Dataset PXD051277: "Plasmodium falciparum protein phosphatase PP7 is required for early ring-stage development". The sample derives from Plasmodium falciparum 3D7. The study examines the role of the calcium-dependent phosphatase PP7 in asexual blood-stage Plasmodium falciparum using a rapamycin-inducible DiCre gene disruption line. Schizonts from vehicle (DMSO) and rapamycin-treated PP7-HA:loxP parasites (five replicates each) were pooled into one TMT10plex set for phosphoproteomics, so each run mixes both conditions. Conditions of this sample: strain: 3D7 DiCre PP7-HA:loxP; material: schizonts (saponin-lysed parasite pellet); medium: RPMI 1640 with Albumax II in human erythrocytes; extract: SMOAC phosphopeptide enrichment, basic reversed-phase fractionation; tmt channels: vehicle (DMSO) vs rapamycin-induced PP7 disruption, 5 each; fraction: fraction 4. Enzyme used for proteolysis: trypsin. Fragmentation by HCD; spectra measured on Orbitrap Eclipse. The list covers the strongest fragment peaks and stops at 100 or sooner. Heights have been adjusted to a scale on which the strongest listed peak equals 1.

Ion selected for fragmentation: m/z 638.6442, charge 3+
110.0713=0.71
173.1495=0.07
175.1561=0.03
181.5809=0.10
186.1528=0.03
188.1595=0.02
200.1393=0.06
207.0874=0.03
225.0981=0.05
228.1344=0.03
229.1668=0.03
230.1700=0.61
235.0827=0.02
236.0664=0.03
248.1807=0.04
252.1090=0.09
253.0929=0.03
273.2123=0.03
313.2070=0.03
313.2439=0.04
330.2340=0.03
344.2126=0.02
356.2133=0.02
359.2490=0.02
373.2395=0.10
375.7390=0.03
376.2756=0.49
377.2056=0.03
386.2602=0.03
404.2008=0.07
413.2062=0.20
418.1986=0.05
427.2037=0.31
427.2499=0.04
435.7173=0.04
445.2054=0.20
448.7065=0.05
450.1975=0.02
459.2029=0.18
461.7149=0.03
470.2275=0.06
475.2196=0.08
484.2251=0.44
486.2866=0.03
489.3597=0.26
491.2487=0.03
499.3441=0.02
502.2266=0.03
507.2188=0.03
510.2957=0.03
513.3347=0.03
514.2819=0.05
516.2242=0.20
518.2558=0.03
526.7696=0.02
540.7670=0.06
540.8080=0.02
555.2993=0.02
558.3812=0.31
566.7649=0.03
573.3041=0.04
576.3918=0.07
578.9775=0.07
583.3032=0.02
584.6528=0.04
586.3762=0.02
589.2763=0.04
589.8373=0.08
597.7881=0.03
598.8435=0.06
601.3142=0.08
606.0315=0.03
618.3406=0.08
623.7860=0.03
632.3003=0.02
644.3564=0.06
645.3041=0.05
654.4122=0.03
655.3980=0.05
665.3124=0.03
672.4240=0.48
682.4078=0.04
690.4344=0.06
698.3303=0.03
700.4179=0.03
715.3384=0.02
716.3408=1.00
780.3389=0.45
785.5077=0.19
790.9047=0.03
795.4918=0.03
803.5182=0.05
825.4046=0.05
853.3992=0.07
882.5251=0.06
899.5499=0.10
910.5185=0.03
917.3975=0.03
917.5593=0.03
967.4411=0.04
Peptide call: (tmt)-M(ox)NSSDHNLNS(ph)LK(tmt)
Probability: 0.99
PTMs: a TMT 6/10/11-plex tag on the N-terminus, oxidation on M1, phosphorylation on S10 and a TMT 6/10/11-plex tag on K12; Precursor error: -0.6 ppm; Backbone bonds with an ion: 8 of 11; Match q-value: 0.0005; From protein: Uncharacterized protein (PF3D7_1248700, Q8I4U7); Species: Plasmodium falciparum; Stretches of unproven order: L8-S10
Labelled peaks:
376.2756  y1
489.3597  y2
377.2056  b1
491.2487  b2
665.3124  b4
780.3389  b5
917.3975  b6
459.2029  b6^2
516.2242  b7^2
359.2490  y1-NH3
558.3812  y3-H3PO4
672.4240  y4-H3PO4
785.5077  y5-H3PO4
899.5499  y6-H3PO4
427.2499  b2-CH4SO
514.2819  b3-CH4SO
601.3142  b4-CH4SO
716.3408  b5-CH4SO
853.3992  b6-CH4SO
450.1975  b6-H2O^2
967.4411  b7-CH4SO
507.2188  b7-H2O^2
110.0713  imm. H
230.1700  whole tag